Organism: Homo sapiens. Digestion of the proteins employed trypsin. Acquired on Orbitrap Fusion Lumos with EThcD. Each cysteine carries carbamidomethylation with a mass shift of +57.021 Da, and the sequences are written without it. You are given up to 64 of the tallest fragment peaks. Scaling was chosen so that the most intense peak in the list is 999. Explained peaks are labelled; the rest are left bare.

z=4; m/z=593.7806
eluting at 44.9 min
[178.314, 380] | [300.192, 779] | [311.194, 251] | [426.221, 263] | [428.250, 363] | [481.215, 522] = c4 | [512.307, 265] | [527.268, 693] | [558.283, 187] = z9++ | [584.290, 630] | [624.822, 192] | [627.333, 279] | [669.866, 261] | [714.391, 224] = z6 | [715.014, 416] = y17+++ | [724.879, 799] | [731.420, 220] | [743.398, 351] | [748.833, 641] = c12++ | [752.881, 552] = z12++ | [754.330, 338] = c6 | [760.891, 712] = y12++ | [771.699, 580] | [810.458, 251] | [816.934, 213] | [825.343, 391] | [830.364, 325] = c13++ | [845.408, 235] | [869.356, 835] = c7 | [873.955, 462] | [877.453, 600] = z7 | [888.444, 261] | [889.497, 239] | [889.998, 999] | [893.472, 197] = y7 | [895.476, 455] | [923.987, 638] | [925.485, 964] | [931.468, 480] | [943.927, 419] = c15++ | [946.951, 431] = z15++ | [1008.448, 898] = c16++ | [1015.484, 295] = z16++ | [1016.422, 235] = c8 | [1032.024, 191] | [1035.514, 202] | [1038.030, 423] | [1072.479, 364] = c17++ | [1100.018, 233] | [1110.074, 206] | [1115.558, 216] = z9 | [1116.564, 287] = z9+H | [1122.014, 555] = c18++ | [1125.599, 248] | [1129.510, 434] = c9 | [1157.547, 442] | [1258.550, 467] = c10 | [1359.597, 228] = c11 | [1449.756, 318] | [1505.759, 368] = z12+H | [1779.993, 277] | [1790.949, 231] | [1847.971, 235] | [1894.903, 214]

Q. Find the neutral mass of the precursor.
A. (m/z − 1.00728) × 4 = 2371.093 Da.

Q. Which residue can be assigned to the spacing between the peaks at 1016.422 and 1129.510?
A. Measured gap 113.088 versus residue mass 113.084: a match to leucine or isoleucine (L/I).

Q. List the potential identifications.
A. NDPHLCDFIETHYLNEQVK
Estimated confidence: high